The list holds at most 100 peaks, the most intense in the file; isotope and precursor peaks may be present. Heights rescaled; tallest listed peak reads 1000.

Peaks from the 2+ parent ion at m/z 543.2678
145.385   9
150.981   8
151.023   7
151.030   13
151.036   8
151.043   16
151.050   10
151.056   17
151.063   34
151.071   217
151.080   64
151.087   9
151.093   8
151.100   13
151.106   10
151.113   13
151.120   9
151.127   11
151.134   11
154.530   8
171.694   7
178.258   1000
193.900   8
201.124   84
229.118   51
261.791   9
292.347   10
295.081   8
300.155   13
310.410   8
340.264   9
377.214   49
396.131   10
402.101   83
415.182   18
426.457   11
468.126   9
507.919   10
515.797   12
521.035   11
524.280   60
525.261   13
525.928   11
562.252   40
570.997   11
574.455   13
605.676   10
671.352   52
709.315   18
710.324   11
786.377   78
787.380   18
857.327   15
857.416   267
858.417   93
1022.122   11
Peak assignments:
mz,ion
201.124,a2
229.118,b2
300.155,b3
377.214,y3
415.182,b4
524.280,y4
562.252,b5
671.352,y5
709.315,b6
710.324,b6 13C
786.377,y6
787.380,y6 13C
857.416,y7
858.417,y7 13C
Candidate: DIADFFTTR (confidence 0.99)
PTMs: none
Error: +2.0 ppm
Share of listed intensity explained: 32%
Bond coverage: 5 of 8
Protein: RIPOR family member 3 (RIPOR3, Q96MK2)
Protein positions: 284-292
Neutral mass: 1084.521 Da
Order not fixed by the main ion series: D1-I2, T7-R9

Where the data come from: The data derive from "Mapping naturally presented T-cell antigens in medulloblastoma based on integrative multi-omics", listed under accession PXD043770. Sample organism: Homo sapiens. Conditions of this sample: material: brain tumor tissue; clinical group: medulloblastoma; extract: HLA class I immunoprecipitation (W6/32). Undigested sample; no protease applied. The measurements used Orbitrap Fusion Lumos as the mass spectrometer and CID for fragmentation.